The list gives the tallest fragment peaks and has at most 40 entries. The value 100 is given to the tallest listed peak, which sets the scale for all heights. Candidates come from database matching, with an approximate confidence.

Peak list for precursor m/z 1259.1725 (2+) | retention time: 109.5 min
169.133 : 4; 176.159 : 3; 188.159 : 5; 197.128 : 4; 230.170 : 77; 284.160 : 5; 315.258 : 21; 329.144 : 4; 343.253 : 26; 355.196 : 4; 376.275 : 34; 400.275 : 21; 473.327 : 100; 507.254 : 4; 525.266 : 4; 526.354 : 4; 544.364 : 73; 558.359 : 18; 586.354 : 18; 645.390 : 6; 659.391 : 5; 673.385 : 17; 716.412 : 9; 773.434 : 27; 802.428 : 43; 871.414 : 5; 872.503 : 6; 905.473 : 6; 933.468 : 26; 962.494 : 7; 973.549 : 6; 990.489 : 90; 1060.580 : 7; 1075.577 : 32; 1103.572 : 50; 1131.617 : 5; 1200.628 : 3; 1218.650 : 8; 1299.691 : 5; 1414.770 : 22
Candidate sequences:
* [+229.1629]-IGWSEMGIPVSASTVGGDAPK[+229.1629], almost certain
Modifications: a TMT 6/10/11-plex tag on the N-terminus and a TMT 6/10/11-plex tag on K21
Calculated monoisotopic mass: 2516.3351 Da
Mass error: -1.8 ppm
Intensity explained: 97%
Cleavages seen: 20 of 20
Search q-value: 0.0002
Measured neutral mass: 2516.330 Da
Stretches of unproven order: none
Fragment matches: int PV-CO = 169.133 | int PV = 197.128 | tag ion = 230.170 | int PVS = 284.160 | a1 = 315.258 | int VGGD = 329.144 | b1 = 343.253 | int PVSA = 355.196 | y1 = 376.275 | b2 = 400.275 | y2 = 473.327 | y3-H2O = 526.354 | y3 = 544.364 | a3 = 558.359 | b3 = 586.354 | a4 = 645.390 | y4 = 659.391 | b4 = 673.385 | y5 = 716.412 | y6 = 773.434 | b5 = 802.428 | y7 = 872.503 | a6 = 905.473 | b6 = 933.468 | a7 = 962.494 | y8 = 973.549 | b7 = 990.489 | y9 = 1060.580 | a8 = 1075.577 | b8 = 1103.572 | y10 = 1131.617 | b9 = 1200.628 | y11 = 1218.650 | b10 = 1299.691 | y13 = 1414.770

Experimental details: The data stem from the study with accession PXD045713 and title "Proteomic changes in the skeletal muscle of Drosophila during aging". The sample derives from Drosophila melanogaster. Conditions of this sample: run type: fraction series; strain: w1118; material: thorax (skeletal muscle), male; mixed conditions: age 1 week and 8 weeks; fraction: 1. For digestion, trypsin was used. Mass spectrometer: Orbitrap Fusion. Fragmentation method: HCD.